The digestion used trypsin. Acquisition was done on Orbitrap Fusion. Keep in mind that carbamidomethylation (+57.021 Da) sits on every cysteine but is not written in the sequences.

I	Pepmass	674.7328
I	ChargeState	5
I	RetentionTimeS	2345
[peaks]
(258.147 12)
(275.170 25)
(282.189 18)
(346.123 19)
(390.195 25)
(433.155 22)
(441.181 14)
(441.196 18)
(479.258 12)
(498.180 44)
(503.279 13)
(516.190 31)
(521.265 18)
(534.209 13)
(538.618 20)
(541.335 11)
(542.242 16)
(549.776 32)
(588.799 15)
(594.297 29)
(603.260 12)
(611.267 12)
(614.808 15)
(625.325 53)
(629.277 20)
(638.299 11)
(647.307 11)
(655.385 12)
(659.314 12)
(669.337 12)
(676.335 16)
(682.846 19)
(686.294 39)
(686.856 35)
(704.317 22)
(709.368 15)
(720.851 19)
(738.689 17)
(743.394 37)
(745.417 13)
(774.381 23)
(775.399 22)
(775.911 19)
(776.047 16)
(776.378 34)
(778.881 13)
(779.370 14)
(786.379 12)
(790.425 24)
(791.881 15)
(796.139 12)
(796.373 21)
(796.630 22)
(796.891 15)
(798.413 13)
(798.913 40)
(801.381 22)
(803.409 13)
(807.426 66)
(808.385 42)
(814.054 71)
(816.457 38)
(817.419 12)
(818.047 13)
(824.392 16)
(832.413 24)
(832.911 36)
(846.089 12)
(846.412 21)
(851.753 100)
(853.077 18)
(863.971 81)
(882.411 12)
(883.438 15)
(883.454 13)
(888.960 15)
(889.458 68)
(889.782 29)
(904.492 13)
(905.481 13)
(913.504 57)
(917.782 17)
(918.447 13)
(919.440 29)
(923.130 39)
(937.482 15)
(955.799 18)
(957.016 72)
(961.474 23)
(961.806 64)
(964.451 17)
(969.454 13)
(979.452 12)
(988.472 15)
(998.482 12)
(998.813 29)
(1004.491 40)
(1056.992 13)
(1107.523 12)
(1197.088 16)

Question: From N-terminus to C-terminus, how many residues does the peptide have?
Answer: 30 residues.

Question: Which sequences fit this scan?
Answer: AVSTEDTIINLTHHSYFNLDGHNTSVLDQK, 99%

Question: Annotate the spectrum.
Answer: 275.17 is y2, 390.20 is y3, 503.28 is y4, 790.43 is y7, 521.27 is y9++, 549.78 is y10++, 720.85 is y13++, 919.44 is y16++, 776.05 is y20+++, 814.05 is y21+++, 851.75 is y22+++, 889.46 is y23+++, 923.13 is y24+++, 961.47 is y25+++, 1004.49 is y26+++, 258.15 is b3, 603.26 is b6, 704.32 is b7, 979.45 is y17-NH3++, 686.29 is b7-H2O, 883.44 is b16-NH3++, 346.12 is int(TED), 433.16 is int(STED), 776.38 is y20+++ 13C, 961.81 is y25+++ 13C

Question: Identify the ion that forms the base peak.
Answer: m/z 851.753 is y22+++: the last 22 residues (INLTHHSYFNLDGHNTSVLDQK), charge 3+.

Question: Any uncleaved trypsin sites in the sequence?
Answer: No site was missed.

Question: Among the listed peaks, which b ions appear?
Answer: b3, b6 and b7.